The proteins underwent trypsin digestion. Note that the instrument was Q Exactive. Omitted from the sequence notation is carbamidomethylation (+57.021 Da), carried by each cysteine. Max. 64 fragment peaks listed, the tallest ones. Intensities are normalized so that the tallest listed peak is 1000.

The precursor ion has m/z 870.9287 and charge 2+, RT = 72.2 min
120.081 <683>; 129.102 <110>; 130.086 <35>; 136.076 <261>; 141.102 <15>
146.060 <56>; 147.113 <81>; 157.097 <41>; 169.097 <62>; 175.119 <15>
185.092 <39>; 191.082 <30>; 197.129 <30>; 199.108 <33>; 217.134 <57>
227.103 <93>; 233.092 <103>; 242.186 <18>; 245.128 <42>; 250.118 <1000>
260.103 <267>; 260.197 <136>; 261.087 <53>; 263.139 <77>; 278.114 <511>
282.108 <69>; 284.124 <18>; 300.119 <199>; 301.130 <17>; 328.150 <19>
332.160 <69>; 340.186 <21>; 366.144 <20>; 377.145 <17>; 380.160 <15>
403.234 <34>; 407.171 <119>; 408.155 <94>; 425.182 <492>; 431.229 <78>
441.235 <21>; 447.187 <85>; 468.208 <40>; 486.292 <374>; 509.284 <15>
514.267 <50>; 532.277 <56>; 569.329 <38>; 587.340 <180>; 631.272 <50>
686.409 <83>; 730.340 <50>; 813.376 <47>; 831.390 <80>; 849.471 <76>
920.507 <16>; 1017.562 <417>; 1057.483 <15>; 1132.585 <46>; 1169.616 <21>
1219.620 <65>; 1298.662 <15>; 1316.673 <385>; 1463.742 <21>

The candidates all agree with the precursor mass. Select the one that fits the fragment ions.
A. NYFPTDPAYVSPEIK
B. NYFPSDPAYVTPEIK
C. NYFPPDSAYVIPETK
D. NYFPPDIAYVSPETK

B fits best. Matched b and y ions stand at 8 for A, 15 for B, 10 for C and 6 for D.

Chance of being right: 0.99
Explained peaks:
* 147.113 = y1
* 260.197 = y2
* 486.292 = y4
* 587.340 = y5
* 686.409 = y6
* 849.471 = y7
* 920.507 = y8
* 1017.562 = y9
* 509.284 = y9^2
* 1132.585 = y10
* 1219.620 = y11
* 1316.673 = y12
* 1463.742 = y13
* 278.114 = b2
* 425.182 = b3
* 129.102 = y1-H2O
* 130.086 = y1-NH3
* 242.186 = y2-H2O
* 569.329 = y5-H2O
* 1298.662 = y12-H2O
* 260.103 = b2-H2O
* 261.087 = b2-NH3
* 407.171 = b3-H2O
* 408.155 = b3-NH3
* 250.118 = a2
* 141.102 = internal PA-CO
* 157.097 = internal PS-CO
* 169.097 = internal PA
* 185.092 = internal PS
* 199.108 = internal TP
* 217.134 = internal FP-CO
* 227.103 = internal PE
* 245.128 = internal FP
* 263.139 = internal YV
* 282.108 = internal PSD-H2O
* 284.124 = internal DPA
* 300.119 = internal PSD
* 328.150 = internal TPE
* 332.160 = internal FPS
* 340.186 = internal PEI
* 431.229 = internal PAYV
* 441.235 = internal TPEI
* 447.187 = internal FPSD
* 468.208 = internal PSDPA
* 532.277 = internal PAYVT
* 631.272 = internal PSDPAY
* 120.081 = imm(F)
* 136.076 = imm(Y)